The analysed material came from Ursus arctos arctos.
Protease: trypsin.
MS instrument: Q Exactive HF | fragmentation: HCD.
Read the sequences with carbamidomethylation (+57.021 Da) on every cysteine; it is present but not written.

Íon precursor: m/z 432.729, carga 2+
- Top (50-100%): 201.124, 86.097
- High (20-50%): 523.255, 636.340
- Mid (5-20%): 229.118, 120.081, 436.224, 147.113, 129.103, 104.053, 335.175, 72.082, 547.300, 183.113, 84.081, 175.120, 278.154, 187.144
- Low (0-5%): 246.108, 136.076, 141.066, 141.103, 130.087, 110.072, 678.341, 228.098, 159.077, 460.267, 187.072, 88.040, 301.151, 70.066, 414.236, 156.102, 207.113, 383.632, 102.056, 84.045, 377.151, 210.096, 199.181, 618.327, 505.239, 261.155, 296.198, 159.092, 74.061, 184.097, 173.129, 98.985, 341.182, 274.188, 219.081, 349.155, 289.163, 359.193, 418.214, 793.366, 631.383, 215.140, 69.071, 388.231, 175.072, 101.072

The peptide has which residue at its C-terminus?
K, that is, lysine.

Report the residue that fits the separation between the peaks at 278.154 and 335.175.
Gap 57.021: glycine (G), residue mass 57.021.

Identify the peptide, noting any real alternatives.
DLISTGMK
Match probability: 99%

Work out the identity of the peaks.
immonium T = 74.061 | immonium K-NH3 = 84.081 | immonium L/I = 86.097 | a(1) = 88.040 | immonium M = 104.053 | y(1)-H2O = 129.103 | y(1)-NH3 = 130.087 | internal TG-H2O = 141.066 | y(1) = 147.113 | internal TG = 159.077 | a(2) = 201.124 | internal STG-H2O = 228.098 | b(2) = 229.118 | internal STG = 246.108 | y(2) = 278.154 | y(3) = 335.175 | internal ISTG = 359.193 | internal STGM = 377.151 | y(4)-H2O = 418.214 | y(4) = 436.224 | y(5) = 523.255 | y(6)-H2O = 618.327 | y(6) = 636.340

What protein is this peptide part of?
Alpha-hemoglobin-stabilizing protein (AHSP, A0A452R912, Ursus americanus), residues 9 to 16 (other genes whose proteins hold it: 2).